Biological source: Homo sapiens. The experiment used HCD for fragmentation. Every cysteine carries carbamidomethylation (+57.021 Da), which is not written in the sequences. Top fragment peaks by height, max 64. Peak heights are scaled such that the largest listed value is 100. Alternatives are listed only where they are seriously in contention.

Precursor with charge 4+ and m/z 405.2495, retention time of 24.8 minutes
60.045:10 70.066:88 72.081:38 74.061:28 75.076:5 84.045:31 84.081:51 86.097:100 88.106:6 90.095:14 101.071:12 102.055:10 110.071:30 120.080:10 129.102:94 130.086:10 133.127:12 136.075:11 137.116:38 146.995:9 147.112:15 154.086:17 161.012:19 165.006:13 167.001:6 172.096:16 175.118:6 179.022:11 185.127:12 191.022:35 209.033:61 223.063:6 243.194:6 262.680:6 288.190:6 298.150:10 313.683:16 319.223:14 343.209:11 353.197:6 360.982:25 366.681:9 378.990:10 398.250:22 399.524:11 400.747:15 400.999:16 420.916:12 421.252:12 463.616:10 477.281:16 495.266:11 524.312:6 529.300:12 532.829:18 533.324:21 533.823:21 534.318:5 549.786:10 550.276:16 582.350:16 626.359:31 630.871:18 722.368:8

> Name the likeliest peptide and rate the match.
TKKPPLAQKPSVAPR
Confidence: very strong, 99%

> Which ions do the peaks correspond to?
* 175.118 = y1
* 343.209 = y3
* 529.300 = y5
* 626.359 = y6
* 313.683 = y6++
* 477.281 = y9++
* 533.823 = y10++
* 582.350 = y11++
* 630.871 = y12++
* 420.916 = y12+++
* 463.616 = y13+++
* 74.061 = a1
* 400.747 = p-H2O++++
* 60.045 = imm. S
* 70.066 = imm. P
* 72.081 = imm. V
* 84.045 = imm. Q-NH3
* 84.081 = imm. K-NH3
* 86.097 = imm. L/I
* 101.071 = imm. Q
* 400.999 = p-H2O++++ iso1
* 421.252 = y12+++ iso1

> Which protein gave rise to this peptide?
Huntingtin-interacting protein 1-related protein (HIP1R, O75146), residues 1035 to 1049.

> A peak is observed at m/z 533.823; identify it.
The peak at m/z 533.823 is the ion y10++, which here means the last 10 residues (LAQKPSVAPR), charge 2+.

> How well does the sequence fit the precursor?
Computed m/z 405.2504, giving -2.3 ppm error.